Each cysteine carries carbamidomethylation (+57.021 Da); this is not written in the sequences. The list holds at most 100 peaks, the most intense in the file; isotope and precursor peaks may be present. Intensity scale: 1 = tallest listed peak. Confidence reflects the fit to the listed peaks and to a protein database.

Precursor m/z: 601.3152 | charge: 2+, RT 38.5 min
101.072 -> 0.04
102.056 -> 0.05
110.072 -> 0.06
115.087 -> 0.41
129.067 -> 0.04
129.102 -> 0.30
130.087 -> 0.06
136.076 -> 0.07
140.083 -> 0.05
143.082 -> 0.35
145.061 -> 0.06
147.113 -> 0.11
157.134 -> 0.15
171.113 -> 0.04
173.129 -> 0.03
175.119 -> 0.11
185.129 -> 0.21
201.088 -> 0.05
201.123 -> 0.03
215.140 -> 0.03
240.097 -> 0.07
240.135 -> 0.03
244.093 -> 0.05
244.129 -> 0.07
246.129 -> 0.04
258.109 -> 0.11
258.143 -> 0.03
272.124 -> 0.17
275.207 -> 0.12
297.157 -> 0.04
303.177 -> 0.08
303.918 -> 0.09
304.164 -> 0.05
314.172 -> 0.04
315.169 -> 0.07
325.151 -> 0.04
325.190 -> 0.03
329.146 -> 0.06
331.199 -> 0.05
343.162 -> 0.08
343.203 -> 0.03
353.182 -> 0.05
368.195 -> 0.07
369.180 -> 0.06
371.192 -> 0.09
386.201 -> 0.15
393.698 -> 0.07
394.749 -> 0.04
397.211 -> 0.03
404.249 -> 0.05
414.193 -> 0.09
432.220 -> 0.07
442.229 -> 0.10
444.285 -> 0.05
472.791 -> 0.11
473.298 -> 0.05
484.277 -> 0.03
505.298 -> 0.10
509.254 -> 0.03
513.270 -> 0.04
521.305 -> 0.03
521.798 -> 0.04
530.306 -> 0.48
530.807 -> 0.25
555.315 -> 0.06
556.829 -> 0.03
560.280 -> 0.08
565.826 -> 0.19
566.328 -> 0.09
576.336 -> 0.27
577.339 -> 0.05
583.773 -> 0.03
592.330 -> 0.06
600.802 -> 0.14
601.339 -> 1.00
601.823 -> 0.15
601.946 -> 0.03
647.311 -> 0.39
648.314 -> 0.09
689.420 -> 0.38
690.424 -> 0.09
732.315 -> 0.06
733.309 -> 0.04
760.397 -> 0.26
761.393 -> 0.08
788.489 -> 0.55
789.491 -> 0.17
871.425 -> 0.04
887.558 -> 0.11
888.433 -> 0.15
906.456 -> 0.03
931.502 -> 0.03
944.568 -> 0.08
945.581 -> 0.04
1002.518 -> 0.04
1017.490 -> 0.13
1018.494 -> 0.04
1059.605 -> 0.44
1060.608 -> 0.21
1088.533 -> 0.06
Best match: LAEQLSQQER
Confidence: 99%
PTMs: none
Elemental formula: C49H84N16O19
Calculated mass: 1200.6099 Da
Bonds covered: 9 of 9
Neutral mass: 1200.616 Da
Annotated peaks:
Q immonium 101.072
E immonium 102.056
a2 157.134
y1 175.119
b2 185.129
y2 304.164
b3 314.172
y3 432.220
b4 442.229
y8^2 509.254
b5 555.315
y4 560.280
y5 647.311
y5+i 648.314
y6 760.397
y6+i 761.393
y7-NH3 871.425
y8 1017.490
y8+i 1018.494
y9 1088.533

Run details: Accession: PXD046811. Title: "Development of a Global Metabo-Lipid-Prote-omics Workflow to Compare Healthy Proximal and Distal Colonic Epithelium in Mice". Sampled organism(s): Mus musculus. Sample details: genotype: wild type; health: healthy. The sample was digested using trypsin. Fragmentation by HCD; spectra measured on Q Exactive HF-X.